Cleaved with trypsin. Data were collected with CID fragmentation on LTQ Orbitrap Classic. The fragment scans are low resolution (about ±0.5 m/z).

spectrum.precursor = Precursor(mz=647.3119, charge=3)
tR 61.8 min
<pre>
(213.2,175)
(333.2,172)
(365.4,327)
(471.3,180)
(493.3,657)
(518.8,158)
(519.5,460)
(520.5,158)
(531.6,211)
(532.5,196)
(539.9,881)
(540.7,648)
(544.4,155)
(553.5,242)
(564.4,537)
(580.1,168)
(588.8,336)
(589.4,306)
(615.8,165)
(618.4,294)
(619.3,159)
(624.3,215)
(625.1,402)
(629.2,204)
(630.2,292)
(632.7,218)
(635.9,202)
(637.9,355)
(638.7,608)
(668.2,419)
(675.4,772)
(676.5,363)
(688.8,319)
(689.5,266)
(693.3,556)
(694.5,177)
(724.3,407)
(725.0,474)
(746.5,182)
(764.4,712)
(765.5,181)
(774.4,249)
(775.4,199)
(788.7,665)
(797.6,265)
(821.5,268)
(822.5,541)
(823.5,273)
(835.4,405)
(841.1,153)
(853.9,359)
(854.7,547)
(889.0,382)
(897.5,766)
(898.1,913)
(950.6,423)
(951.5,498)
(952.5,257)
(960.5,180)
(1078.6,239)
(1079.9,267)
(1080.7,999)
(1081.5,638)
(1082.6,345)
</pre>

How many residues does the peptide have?
Peptide length = 18 residues.

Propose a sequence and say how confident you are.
{"MNKSELISAMAAEAQMSK": "99%"}

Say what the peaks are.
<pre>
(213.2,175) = ?
(333.2,172) = ?
(365.4,327) = y3
(471.3,180) = ?
(493.3,657) = y4
(518.8,158) = ?
(519.5,460) = y10++
(520.5,158) = ?
(531.6,211) = ?
(532.5,196) = ?
(539.9,881) = ?
(540.7,648) = ?
(544.4,155) = b10-H2O++
(553.5,242) = b10++
(564.4,537) = y5
(580.1,168) = ?
(588.8,336) = b11++
(589.4,306) = ?
(615.8,165) = ?
(618.4,294) = ?
(619.3,159) = ?
(624.3,215) = b12++
(625.1,402) = ?
(629.2,204) = ?
(630.2,292) = ?
(632.7,218) = ?
(635.9,202) = ?
(637.9,355) = ?
(638.7,608) = ?
(668.2,419) = ?
(675.4,772) = ?
(676.5,363) = ?
(688.8,319) = b13++
(689.5,266) = ?
(693.3,556) = y6
(694.5,177) = ?
(724.3,407) = b14++
(725.0,474) = ?
(746.5,182) = y7-H2O
(764.4,712) = y7
(765.5,181) = y7 13C
(774.4,249) = ?
(775.4,199) = ?
(788.7,665) = b15++
(797.6,265) = ?
(821.5,268) = ?
(822.5,541) = ?
(823.5,273) = ?
(835.4,405) = y8
(841.1,153) = ?
(853.9,359) = b16++
(854.7,547) = ?
(889.0,382) = ?
(897.5,766) = b17++
(898.1,913) = ?
(950.6,423) = ?
(951.5,498) = ?
(952.5,257) = ?
(960.5,180) = ?
(1078.6,239) = ?
(1079.9,267) = ?
(1080.7,999) = ?
(1081.5,638) = ?
(1082.6,345) = ?
</pre>

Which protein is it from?
DNA-binding protein HU-beta (hupB, A0A0P0EZV0), residues 1 to 18.

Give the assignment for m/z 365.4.
The peak at m/z 365.4 is y3: the last 3 residues (MSK), charge 1+.

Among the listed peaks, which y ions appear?
y3, y4, y5, y6, y7, y8 and y10.

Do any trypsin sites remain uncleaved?
1 found, after K3.